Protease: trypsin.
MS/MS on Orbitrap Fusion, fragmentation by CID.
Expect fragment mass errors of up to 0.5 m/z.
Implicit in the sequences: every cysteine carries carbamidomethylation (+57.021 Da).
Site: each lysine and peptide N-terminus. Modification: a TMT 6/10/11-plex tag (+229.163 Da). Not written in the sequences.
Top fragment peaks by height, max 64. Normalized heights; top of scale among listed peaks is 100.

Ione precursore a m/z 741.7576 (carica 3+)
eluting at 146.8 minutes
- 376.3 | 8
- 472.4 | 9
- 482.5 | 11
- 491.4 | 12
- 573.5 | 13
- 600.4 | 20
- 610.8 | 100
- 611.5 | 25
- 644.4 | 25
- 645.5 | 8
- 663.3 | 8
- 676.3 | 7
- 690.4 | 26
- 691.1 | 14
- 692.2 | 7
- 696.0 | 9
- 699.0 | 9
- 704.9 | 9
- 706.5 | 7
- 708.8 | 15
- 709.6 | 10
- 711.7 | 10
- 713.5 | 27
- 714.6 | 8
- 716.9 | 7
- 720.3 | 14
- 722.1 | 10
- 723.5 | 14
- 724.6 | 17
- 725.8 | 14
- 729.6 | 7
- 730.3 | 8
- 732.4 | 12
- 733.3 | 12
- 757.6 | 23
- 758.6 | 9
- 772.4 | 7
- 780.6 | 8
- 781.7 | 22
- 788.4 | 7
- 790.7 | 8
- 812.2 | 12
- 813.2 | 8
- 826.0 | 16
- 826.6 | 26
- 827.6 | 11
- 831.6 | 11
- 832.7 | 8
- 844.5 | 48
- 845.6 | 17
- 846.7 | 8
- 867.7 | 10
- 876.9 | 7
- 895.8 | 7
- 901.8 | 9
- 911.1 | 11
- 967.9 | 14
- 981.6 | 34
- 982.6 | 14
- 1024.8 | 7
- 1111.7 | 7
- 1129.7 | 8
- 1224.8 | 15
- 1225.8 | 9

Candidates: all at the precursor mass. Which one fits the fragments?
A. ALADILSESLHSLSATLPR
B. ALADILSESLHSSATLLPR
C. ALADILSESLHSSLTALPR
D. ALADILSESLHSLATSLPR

D, i.e. ALADILSESLHSLATSLPR.

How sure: very strong
Peak labels:
472.4 → y4+
482.5 → y9-H2O++
491.4 → y9++
573.5 → y5+
600.4 → b4+
644.4 → y6+
645.5 → y6+ isotope
690.4 → b11++ or y13-H2O++
713.5 → b5+
714.6 → b5+ isotope
757.6 → y7+
758.6 → y7+ isotope
781.7 → b13-H2O++
790.7 → b13++
826.0 → b14++
826.6 → b6+
844.5 → y8+
845.6 → y8+ isotope
867.7 → b15-H2O++
876.9 → b15++
911.1 → b16-H2O++
981.6 → y9+
982.6 → y9+ isotope
1024.8 → b8-H2O+
1111.7 → b9-H2O+
1129.7 → b9+
1224.8 → b10-H2O+
1225.8 → b10-H2O+ isotope